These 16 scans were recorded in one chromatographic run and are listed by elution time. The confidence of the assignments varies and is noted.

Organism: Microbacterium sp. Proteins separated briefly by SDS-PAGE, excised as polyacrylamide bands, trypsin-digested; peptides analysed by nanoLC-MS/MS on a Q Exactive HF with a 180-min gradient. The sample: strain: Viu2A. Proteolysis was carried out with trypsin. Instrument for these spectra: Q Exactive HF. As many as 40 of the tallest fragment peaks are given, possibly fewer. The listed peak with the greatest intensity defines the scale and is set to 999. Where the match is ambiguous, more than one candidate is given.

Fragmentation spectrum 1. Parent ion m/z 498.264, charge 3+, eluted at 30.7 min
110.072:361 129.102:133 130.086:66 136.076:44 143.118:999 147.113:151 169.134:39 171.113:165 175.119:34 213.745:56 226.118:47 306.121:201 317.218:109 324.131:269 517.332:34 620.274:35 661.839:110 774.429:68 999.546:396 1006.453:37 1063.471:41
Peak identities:
ion	m/z
a_2	143.118
y_10	999.546
immonium H	110.072
internal GEH	324.131
internal GEH-H2O	306.121
b_2	171.113
y_1	147.113
y_1-H2O	129.102
y_13++	661.839
y_3	317.218
y_8	774.429
y_1-NH3	130.086
internal PQ	226.118
y_5	517.332
What it could be:
- AVGEHPQAADTVGIK (90%)

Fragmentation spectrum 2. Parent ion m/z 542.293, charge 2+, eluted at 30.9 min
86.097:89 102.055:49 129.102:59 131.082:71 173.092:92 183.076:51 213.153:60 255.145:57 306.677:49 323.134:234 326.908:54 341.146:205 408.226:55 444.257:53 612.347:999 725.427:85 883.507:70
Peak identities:
ion	m/z
y_6	612.347
b_4-H2O	341.146
a_2	173.092
immonium L/I	86.097
y_7	725.427
y_9	883.507
y_2-NH3	255.145
y_4	444.257
b_2-H2O	183.076
a_1	102.055
y_6++	306.677
What it could be:
- EAGTLPATAPR (90%)

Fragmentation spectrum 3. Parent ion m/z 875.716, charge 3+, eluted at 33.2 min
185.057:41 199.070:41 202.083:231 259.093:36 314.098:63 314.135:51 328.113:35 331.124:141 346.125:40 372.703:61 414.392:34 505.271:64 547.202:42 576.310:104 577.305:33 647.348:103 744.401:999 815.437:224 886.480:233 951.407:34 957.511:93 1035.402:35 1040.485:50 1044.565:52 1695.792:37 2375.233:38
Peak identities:
ion	m/z
y_8	744.401
y_10	886.480
b_2	202.083
y_9	815.437
b_3	331.124
y_6	576.310
y_7	647.348
y_11	957.511
y_5	505.271
b_3-NH3	314.098
y_8++	372.703
internal ESP	314.135
b_5	547.202
b_2-NH3	185.057
internal EES	346.125
internal EE	259.093
internal EES-H2O	328.113
What it could be:
- SNEESPESAPHDDDASAAAPAASATAR (90%)

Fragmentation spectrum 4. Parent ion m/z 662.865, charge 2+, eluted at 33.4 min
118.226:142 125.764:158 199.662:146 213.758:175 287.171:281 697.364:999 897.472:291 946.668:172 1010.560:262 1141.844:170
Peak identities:
ion	m/z
y_7	697.364
y_9	897.472
y_10	1010.560
What it could be:
- GTGVLTVPGSHTAK (60%)

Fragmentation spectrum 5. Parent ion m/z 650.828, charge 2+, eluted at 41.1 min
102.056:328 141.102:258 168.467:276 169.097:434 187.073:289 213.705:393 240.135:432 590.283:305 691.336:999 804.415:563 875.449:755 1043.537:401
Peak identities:
ion	m/z
y_6	691.336
y_8	875.449
y_7	804.415
internal PA	169.097
y_10	1043.537
immonium E	102.056
y_5	590.283
internal PA-CO	141.102
What it could be:
- AGEPAALTEATNR (90%)

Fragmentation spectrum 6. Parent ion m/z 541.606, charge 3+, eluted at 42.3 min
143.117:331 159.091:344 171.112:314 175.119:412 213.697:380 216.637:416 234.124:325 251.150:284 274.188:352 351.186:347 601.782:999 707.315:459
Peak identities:
ion	m/z
y_10++	601.782
y_3++	216.637
y_1	175.119
y_6++	351.186
immonium W	159.091
a_2	143.117
b_2	171.112
internal LH	251.150
What it could be:
- VALHWEGEPGDTRR (90%)

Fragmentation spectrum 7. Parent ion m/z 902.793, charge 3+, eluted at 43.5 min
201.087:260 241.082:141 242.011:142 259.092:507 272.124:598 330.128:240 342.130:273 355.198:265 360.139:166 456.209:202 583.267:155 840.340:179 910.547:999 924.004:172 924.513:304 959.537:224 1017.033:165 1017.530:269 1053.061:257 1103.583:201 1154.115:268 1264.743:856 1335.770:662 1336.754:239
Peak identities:
ion	m/z
y_9	910.547
y_12	1264.743
y_13	1335.770
b_3	272.124
internal EE	259.092
y_18++ M+1	924.513
internal EET-H2O	342.130
y_20++ M+1	1017.530
internal PEK	355.198
internal AE	201.087
internal AEE	330.128
y_19++	959.537
y_18++	924.004
internal EET	360.139
y_20++	1017.033
internal EE-H2O	241.082
What it could be:
- AAEETTADAPVEADAPEKPAPLSAAKR (90%)

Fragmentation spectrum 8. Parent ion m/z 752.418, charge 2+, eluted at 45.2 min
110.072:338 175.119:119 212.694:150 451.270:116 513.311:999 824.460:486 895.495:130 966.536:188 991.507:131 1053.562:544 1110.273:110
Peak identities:
ion	m/z
y_5	513.311
y_11	1053.562
y_8	824.460
immonium H	110.072
y_10	966.536
b_10	991.507
y_9	895.495
y_1	175.119
b_4	451.270
What it could be:
- VTIHSAAPVDPAAVR (90%)

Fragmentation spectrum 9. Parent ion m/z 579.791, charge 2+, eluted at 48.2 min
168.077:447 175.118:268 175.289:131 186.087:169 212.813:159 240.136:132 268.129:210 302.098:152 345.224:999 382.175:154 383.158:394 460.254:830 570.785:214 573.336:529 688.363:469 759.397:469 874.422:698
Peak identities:
ion	m/z
y_3	345.224
y_4	460.254
y_5	573.336
y_7	759.397
y_1	175.118
precursor-H2O++	570.785
b_5-H2O	382.175
What it could be:
- ADAAADALDVAR (85%)

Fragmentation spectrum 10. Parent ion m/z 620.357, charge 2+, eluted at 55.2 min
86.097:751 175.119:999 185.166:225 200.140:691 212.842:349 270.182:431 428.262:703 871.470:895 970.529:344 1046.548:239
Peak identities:
ion	m/z
y_1	175.119
y_8	871.470
immonium L/I	86.097
y_4	428.262
b_3	270.182
y_9	970.529
What it could be:
- GVLVSQVEPGVR (90%)

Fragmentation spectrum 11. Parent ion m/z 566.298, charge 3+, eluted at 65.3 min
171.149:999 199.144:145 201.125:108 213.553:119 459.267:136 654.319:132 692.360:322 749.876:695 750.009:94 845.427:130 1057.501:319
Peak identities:
ion	m/z
a_2	171.149
y_13++	749.876
y_12++	692.360
y_9	1057.501
b_2	199.144
y_4	459.267
y_7	845.427
What it could be:
- VVDIGRPDAWEVQGR (90%)

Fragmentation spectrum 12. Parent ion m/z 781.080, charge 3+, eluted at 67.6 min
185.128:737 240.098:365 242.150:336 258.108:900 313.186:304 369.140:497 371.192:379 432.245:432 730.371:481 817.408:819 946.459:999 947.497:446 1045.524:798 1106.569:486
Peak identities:
ion	m/z
y_9	946.459
internal QE	258.108
y_8	817.408
y_10	1045.524
b_2	185.128
y_7	730.371
y_4	432.245
internal LQE	371.192
internal QE-H2O	240.098
internal LQ	242.150
b_3	313.186
What it could be:
- ALQEQIISGDIKVESPNSPTSK (90%)

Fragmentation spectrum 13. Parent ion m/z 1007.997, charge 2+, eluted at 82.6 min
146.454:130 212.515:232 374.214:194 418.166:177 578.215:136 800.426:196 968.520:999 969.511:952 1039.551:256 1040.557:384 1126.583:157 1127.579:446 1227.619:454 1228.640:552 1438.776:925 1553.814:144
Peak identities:
ion	m/z
y_9	968.520
y_12	1227.619
y_10	1039.551
y_7	800.426
y_3	374.214
y_11	1126.583
b_6	578.215
What it could be:
- SGNGFDPLTSAPAPITDAQR (90%)

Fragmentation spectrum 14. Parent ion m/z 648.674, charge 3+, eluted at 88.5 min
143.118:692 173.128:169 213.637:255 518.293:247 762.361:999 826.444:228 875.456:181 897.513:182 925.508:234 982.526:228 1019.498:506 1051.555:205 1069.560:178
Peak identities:
ion	m/z
y_6	762.361
a_2	143.118
y_9	1019.498
y_4	518.293
b_9	925.508
b_10	982.526
b_8	826.444
b_11-H2O	1051.555
a_9	897.513
b_11	1069.560
What it could be:
- GIVDRIDGVGSLDEITER (90%)

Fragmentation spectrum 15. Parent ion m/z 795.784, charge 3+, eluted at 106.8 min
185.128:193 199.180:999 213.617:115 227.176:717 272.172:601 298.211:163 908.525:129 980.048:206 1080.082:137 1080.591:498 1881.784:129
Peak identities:
ion	m/z
a_2	199.180
b_2	227.176
y_2	272.172
y_19++	980.048
internal LA	185.128
b_3	298.211
y_21++	1080.082
What it could be:
- LLAEGSTGSATTLIITSLVREPR (60%)

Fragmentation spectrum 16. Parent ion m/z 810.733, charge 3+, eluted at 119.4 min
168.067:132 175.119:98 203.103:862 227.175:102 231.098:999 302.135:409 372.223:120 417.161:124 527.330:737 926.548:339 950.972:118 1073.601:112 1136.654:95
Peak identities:
ion	m/z
b_2	231.098
a_2	203.103
y_5	527.330
b_3	302.135
y_9	926.548
b_4	417.161
y_17++	950.972
y_10	1073.601
y_1	175.119
What it could be:
- TEADLTEAFYDTFGDKVPAALR (90%)